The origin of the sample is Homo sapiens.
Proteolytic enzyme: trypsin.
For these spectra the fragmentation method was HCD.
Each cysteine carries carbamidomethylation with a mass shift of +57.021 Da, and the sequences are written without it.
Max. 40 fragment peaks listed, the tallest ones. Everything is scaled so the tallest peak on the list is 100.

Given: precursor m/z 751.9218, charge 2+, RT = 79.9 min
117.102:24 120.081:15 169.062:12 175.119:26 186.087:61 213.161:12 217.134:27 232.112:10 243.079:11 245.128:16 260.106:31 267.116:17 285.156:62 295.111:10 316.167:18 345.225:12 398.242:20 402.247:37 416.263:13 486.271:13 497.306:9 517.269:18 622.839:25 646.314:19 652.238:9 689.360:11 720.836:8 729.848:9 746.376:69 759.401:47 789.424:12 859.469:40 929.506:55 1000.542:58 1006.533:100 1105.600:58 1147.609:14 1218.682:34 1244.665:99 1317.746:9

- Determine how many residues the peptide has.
  It has 14 residues.

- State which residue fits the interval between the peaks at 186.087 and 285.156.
  Measured gap 99.069 versus residue mass 99.068: a match to valine (V).

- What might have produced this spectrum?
  GQVLVFLGQSEGLR (confident)

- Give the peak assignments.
  120.081,imm. F
169.062,b2-NH3
175.119,y1
186.087,b2
213.161,internal-VL
285.156,b3
345.225,y3
398.242,b4
497.306,b5
689.360,y6
746.376,y7
859.469,y8
1006.533,y9
1105.600,y10
1218.682,y11
1317.746,y12